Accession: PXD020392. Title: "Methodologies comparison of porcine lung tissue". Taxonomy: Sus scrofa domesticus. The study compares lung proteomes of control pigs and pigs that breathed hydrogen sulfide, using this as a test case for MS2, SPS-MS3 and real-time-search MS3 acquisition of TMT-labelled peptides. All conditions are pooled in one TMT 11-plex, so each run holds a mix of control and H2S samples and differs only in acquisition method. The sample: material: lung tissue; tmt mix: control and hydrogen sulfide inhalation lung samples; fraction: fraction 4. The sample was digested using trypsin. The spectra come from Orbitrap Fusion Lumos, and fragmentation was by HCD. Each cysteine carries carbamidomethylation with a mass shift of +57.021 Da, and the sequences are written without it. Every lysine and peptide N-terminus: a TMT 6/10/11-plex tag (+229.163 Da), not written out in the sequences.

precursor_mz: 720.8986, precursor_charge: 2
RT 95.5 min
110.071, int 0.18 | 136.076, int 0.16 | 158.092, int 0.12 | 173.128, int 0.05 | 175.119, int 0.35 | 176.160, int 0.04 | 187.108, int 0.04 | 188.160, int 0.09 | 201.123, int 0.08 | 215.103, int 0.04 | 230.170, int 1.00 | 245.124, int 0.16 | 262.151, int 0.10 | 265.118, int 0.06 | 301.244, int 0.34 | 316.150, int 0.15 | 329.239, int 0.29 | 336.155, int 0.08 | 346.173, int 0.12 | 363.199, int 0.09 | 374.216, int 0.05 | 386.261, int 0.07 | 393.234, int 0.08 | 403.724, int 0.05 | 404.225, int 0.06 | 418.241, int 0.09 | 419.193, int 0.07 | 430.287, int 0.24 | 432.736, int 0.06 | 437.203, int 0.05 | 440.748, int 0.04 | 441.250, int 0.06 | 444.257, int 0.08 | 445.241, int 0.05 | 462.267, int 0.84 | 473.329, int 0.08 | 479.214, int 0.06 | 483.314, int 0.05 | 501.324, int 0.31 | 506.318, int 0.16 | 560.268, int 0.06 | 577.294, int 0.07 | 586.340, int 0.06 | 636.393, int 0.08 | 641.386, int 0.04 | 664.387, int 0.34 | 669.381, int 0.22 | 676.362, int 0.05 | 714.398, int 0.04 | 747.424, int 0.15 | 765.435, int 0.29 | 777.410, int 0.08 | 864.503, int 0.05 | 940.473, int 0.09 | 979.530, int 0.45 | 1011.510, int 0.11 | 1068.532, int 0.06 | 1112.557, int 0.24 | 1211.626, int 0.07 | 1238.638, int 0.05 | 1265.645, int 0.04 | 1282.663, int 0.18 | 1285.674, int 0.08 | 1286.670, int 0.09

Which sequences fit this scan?
VTAYTVDVTSR, very high

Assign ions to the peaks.
immonium Y = 136.076 | y1-NH3 = 158.092 | int. TV-CO = 173.128 | y1 = 175.119 | int. VD-CO = 187.108 | int. TV = 201.123 | int. VD = 215.103 | tag ion = 230.170 | y2-NH3 = 245.124 | y2 = 262.151 | int. YT = 265.118 | a1 = 301.244 | int. TVD = 316.150 | b1 = 329.239 | int. TAY = 336.155 | y3-NH3 = 346.173 | y3 = 363.199 | b2 = 430.287 | int. TAYT = 437.203 | y4-H2O = 444.257 | y4-NH3 = 445.241 | y4 = 462.267 | a3 = 473.329 | int. YTVD = 479.214 | b3-H2O = 483.314 | b3 = 501.324 | y5-NH3 = 560.268 | y5 = 577.294 | a4 = 636.393 | b4 = 664.387 | y6 = 676.362 | b5-H2O = 747.424 | b5 = 765.435 | y7 = 777.410 | b6 = 864.503 | y8 = 940.473 | b7 = 979.530 | y9 = 1011.510 | y10 = 1112.557